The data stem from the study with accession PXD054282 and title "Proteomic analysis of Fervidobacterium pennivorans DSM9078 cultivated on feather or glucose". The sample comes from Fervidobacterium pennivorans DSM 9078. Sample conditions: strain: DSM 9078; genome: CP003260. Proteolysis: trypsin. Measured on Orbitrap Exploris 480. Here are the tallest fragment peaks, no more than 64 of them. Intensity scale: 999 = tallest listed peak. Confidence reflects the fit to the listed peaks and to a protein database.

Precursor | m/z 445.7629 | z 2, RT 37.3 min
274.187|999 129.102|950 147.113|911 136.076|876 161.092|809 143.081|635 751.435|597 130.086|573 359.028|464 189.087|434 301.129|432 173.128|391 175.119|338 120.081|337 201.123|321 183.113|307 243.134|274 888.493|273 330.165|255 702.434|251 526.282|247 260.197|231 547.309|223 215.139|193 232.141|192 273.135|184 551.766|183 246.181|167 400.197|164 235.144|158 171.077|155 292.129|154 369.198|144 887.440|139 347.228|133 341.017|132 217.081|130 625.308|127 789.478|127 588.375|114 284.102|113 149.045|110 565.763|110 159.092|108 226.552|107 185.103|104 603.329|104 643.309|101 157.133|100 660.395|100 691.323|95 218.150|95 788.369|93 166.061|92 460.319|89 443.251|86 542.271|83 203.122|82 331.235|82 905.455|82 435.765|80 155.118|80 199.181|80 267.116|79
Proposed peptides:
  TSSELILK: 0.95
Formula: C39H71N9O14
Precursor mass error: -0.9 ppm
Bond coverage: 4 of 7
Protein's organism: Fervidobacterium pennivorans
Observed mass: 889.511 Da
Identified fragments: 129.102 y1-H2O, 130.086 y1-NH3, 147.113 y1, 161.092 a2, 171.077 b2-H2O, 189.087 b2, 260.197 y2, 330.165 internal-SEL, 443.251 internal-SELI, 702.434 y6, 789.478 y7